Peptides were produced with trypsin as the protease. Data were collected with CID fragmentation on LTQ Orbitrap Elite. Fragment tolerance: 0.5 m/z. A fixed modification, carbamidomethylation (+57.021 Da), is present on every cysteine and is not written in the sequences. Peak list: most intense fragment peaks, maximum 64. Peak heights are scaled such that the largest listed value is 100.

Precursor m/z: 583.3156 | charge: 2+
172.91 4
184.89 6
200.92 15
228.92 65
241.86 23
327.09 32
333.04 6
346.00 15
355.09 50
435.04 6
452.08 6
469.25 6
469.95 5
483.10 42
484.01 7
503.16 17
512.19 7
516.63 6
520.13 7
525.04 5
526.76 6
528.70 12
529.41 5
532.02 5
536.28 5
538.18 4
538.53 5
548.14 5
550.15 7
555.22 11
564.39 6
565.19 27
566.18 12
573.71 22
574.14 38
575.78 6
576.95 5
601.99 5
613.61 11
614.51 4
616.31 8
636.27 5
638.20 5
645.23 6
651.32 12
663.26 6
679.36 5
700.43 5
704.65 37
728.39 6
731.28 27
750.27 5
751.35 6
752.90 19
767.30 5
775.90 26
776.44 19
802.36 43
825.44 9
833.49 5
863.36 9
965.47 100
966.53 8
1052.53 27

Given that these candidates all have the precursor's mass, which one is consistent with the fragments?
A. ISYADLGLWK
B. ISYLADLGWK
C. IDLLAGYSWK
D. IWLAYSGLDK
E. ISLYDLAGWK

Choice A, ISYADLGLWK. Looking at matched b and y ions, we get 14 for A, 12 for B, 6 for C, 4 for D and 9 for E.

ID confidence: 0.99
Ions assigned:
- y8, 965.47
- y7, 802.36
- y8++, 483.10
- precursor-H2O++, 574.14
- y9, 1052.53
- y6, 731.28
- y4, 503.16
- b3-H2O, 346.00
- b2, 200.92
- y8 iso1, 966.53
- y5, 616.31
- b5, 550.15
- b6-H2O, 645.23
- b4, 435.04
- y2, 333.04
- b6, 663.26
- y9++, 526.76
- b8, 833.49